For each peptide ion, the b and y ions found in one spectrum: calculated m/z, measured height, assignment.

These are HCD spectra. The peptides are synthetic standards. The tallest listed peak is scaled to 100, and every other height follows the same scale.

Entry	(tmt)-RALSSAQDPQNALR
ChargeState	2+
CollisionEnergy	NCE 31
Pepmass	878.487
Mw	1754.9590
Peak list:
picco 175.119: 6.0 [y1]
picco 386.271: 3.0 [b1]
picco 529.793: 2.0 [b8 2+]
picco 698.394: 100.0 [y6]
picco 734.889: 2.0 [b12 2+]
picco 791.431: 2.0 [b13 2+]
picco 943.552: 1.0 [b7]
picco 1058.579: 92.0 [b8]
picco 1370.702: 3.0 [y13]
picco 1581.855: 2.0 [b13]

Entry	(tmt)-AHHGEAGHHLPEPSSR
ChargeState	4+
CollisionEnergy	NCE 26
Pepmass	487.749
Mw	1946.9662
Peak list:
picco 175.119: 2.0 [y1]
picco 288.166: 5.0 [b3 2+]
picco 301.207: 2.0 [b1]
picco 316.677: 3.0 [b4 2+]
picco 336.669: 19.0 [y6 2+]
picco 381.198: 2.0 [b5 2+]
picco 388.527: 67.0 [b9 3+]
picco 393.211: 3.0 [y7 2+]
picco 416.717: 2.0 [b6 2+]
picco 426.221: 38.0 [b10 3+]
picco 438.266: 13.0 [b2]
picco 445.228: 2.0 [b7 2+]
picco 446.236: 25.0 [y4]
picco 461.741: 3.0 [y8 2+]
picco 501.587: 3.0 [b12 3+]
picco 504.243: 8.0 [y14 3+]
picco 513.757: 59.0 [b8 2+]
picco 575.278: 2.0 [y5]
picco 582.286: 30.0 [b9 2+]
picco 594.299: 2.0 [y11 2+]
picco 638.828: 11.0 [b10 2+]
picco 658.821: 2.0 [y12 2+]
picco 672.331: 100.0 [y6]
picco 687.331: 9.0 [y13 2+]
picco 785.415: 6.0 [y7]
picco 889.448: 3.0 [b7]
picco 1026.507: 3.0 [b8]

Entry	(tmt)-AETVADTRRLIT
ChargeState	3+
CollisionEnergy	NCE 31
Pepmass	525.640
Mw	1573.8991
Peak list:
picco 120.066: 2.0 [y1]
picco 301.207: 2.0 [b1]
picco 329.722: 7.0 [y5 2+]
picco 380.245: 100.0 [y6 2+]
picco 430.250: 4.0 [b2]
picco 437.759: 1.0 [y7 2+]
picco 531.298: 12.0 [b3]
picco 537.293: 1.0 [b8 2+]
picco 573.336: 2.0 [y10 2+]
picco 630.366: 8.0 [b4]
picco 637.857: 1.0 [y11 2+]
picco 701.403: 4.0 [b5]
picco 816.430: 60.0 [b6]

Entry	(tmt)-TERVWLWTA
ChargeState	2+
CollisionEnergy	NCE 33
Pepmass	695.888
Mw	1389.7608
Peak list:
picco 191.103: 36.0 [y2]
picco 331.218: 5.0 [b1]
picco 358.219: 4.0 [b4 2+]
picco 377.182: 13.0 [y3]
picco 451.258: 19.0 [b5 2+]
picco 460.260: 8.0 [b2]
picco 507.800: 45.0 [b6 2+]
picco 600.840: 100.0 [b7 2+]
picco 616.362: 6.0 [b3]
picco 651.364: 82.0 [b8 2+]
picco 676.345: 1.0 [y5]
picco 715.430: 5.0 [b4]
picco 901.509: 7.0 [b5]
picco 931.515: 6.0 [y7]
picco 1014.593: 22.0 [b6]
picco 1060.557: 4.0 [y8]
picco 1200.673: 11.0 [b7]